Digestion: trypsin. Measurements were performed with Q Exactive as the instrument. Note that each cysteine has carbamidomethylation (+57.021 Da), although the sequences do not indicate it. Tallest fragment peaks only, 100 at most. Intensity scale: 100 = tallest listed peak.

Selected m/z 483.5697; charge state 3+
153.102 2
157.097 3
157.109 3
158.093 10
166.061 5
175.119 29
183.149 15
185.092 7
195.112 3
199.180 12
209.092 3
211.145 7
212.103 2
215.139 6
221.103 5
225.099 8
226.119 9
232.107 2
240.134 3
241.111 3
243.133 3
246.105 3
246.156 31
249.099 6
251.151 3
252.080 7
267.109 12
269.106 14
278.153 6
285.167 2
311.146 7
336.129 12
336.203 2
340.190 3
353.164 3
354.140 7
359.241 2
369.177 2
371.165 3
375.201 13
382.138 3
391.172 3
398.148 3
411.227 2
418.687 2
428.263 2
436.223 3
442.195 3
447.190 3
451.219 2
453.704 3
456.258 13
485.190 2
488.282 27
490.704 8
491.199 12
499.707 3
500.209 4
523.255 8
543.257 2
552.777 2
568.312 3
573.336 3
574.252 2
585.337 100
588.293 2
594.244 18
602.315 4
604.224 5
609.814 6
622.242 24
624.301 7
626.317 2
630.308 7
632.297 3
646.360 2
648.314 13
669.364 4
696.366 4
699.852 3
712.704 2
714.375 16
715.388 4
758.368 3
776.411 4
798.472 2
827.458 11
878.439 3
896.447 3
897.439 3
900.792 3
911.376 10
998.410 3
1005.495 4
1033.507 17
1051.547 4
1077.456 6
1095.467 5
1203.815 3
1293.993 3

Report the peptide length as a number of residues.
The peptide has 12 residues.

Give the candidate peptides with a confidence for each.
MHESHLEPIEAR
Assignment confidence: secure
Not ruled out: -

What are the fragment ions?
y1 (175.119), y2 (246.156), y3 (375.201), y4 (488.282), y5 (585.337), y6 (714.375), y7 (827.458), y9 (1051.547), b2 (269.106), b3 (398.148), b5 (622.242), y1-H2O (157.109), y1-NH3 (158.093), y5-NH3 (568.312), y6-H2O (696.366), b5-H2O (604.224), a2 (241.111), a5 (594.244), internal PI-CO (183.149), internal PI (211.145), internal LE-CO (215.139), internal SH (225.099), internal LE (243.133), internal HE-H2O (249.099), internal HL (251.151), internal HE (267.109), internal HES-H2O (336.129), internal HES (354.140), internal PIEA (411.227), internal HESH (491.199)

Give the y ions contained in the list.
y1, y2, y3, y4, y5, y6, y7 and y9.

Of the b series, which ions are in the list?
b2, b3 and b5.

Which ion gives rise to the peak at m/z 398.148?
m/z 398.148 corresponds to b3, i.e. the first 3 residues (MHE), charge 1+.